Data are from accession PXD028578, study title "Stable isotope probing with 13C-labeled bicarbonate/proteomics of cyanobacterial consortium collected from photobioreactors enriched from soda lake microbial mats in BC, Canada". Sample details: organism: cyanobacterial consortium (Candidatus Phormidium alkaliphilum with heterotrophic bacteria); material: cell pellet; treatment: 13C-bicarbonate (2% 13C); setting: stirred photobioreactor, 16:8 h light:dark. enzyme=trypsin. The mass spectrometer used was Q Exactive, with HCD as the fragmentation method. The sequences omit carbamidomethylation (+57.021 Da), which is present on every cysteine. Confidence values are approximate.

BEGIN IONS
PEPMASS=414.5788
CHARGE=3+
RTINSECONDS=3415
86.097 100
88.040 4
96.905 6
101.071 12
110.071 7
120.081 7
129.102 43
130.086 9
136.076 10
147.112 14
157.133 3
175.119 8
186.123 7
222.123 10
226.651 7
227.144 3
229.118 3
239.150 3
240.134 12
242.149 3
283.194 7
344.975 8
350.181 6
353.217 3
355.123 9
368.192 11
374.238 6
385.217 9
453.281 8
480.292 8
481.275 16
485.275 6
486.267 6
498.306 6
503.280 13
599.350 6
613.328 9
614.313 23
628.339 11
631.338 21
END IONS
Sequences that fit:
1) QKQILQENLK (almost certain, 99%)
Mods: none; Chemical formula: C54H96N16O17; Calculated mass: 1240.7139 Da; Error: +0.5 ppm; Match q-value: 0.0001; Precursor neutral mass: 1240.715 Da; Residues whose order the peaks leave open: Q1-Q3, N8-L9
Fragment matches: {"147.112": "y1", "374.238": "y3", "503.280": "y4", "631.338": "y5", "385.217": "b3", "498.306": "b4", "129.102": "y1-H2O", "130.086": "y1-NH3", "613.328": "y5-H2O", "614.313": "y5-NH3", "239.150": "b2-H2O", "240.134": "b2-NH3", "368.192": "b3-NH3", "480.292": "b4-H2O", "481.275": "b4-NH3", "101.071": "a1", "242.149": "internal-QI", "86.097": "immonium L/I"}